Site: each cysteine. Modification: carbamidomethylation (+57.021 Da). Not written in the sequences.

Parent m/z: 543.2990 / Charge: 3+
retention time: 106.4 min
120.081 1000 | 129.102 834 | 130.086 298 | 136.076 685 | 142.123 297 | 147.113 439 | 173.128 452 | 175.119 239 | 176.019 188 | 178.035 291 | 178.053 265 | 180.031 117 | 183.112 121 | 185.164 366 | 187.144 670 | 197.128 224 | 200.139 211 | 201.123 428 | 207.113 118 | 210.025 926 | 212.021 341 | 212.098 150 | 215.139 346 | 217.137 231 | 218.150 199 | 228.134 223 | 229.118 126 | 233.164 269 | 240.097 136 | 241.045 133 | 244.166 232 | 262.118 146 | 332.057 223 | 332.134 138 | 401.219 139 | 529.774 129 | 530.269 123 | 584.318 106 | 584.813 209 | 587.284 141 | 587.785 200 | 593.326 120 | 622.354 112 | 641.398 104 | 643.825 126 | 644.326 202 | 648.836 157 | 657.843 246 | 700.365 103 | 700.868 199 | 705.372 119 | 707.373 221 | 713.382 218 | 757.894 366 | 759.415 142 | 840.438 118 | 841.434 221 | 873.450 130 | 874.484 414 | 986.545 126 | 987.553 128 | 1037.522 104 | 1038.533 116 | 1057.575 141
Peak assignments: {"147.11": "y1", "218.15": "y2", "622.35": "y5", "759.42": "y6", "873.45": "y7", "986.55": "y8", "1057.58": "y9", "593.33": "y10++", "657.84": "y11++", "707.37": "y12++", "757.89": "y13++", "215.14": "b2", "129.10": "y1-H2O", "130.09": "y1-NH3", "200.14": "y2-H2O", "201.12": "y2-NH3", "584.81": "y10-NH3++", "648.84": "y11-H2O++", "197.13": "b2-H2O", "187.14": "a2", "136.08": "Y immonium", "987.55": "y8 iso1"}
Sequence: ITVEQALNHQYLAK
Confidence: 0.99
Molecular formula: C73H118N20O22
Cleavages seen: 11 of 13
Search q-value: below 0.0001
Observed mass: 1626.875 Da
Residues the ladder does not order: Q10-L12

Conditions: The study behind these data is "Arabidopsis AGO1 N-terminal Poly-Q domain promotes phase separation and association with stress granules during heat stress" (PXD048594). The analysed material came from Arabidopsis thaliana. Experimental condition: material: seedlings, GFP immunoprecipitate. Proteolysis was carried out with trypsin. Tandem mass spectra were obtained on Q Exactive Plus.